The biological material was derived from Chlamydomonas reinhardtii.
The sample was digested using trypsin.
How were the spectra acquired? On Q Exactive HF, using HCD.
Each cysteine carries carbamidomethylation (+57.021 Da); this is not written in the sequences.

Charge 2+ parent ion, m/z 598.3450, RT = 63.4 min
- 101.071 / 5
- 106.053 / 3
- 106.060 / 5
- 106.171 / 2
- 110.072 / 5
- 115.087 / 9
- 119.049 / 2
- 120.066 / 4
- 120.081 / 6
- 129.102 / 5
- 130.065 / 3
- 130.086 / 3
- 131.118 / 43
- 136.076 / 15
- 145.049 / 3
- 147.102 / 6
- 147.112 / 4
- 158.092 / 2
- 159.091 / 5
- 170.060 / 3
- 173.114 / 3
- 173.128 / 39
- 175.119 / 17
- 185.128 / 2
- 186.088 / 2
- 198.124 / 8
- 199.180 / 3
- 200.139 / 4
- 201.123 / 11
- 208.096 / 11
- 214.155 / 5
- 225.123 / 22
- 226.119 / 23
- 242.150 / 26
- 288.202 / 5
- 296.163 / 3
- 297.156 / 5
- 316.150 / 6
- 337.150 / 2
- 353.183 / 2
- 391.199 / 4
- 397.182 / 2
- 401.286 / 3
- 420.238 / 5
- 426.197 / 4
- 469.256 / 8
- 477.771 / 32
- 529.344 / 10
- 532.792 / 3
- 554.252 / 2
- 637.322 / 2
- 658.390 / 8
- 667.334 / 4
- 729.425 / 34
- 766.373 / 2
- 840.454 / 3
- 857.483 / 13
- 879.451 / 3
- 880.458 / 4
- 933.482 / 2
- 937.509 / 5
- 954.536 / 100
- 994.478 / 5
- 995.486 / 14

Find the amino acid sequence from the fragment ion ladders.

Precursor at m/z 598.3450 and 2+, hence neutral mass 1194.675 Da.

y series | from C-terminus | start H2O + H+ (19.018):
y1 175.119: +156.101 = R
y2 288.202: +113.083 = L/I
y3 401.286: +113.084 = L/I
y4 529.344: +128.058 = Q
y5 658.390: +129.046 = E
y6 729.425: +71.035 = A
y7 857.483: +128.058 = Q
y8 954.536: +97.053 = P
Beyond the last y ion, up to the whole peptide (MH+): 241.15 = a gap (could be L/I + Q, in either order)

b ions read from the N-terminal end; the starting point is a proton (1.007):
b2 242.150: +241.143 = a gap (could be L/I + Q, in either order)
b ion 667.334: +425.184 = residues left unassigned

The steps fix [241.143]PQAEQLLR, where a mass stands for residues that they leave open. Each L may be isoleucine.

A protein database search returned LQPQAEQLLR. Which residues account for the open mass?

LQ weighs 241.143, for the gap of 241.143.
Total: 1194.672 Da calculated, 1194.675 Da from the precursor.

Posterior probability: 99%
Peak annotations: y1 175.12, y2 288.20, y3 401.29, y4 529.34, y5 658.39, y6 729.43, y7 857.48, y8 954.54, y8++ 477.77, b2 242.15, b6 667.33, y1-NH3 158.09, y7-NH3 840.45, y7-H2O++ 420.24, y8-NH3 937.51, y8-NH3++ 469.26, y9-H2O++ 532.79, b2-NH3 225.12, a2 214.16, QP-CO internal 198.12, QP internal 226.12, PQA internal 297.16, PQAE internal 426.20, imm Q 101.07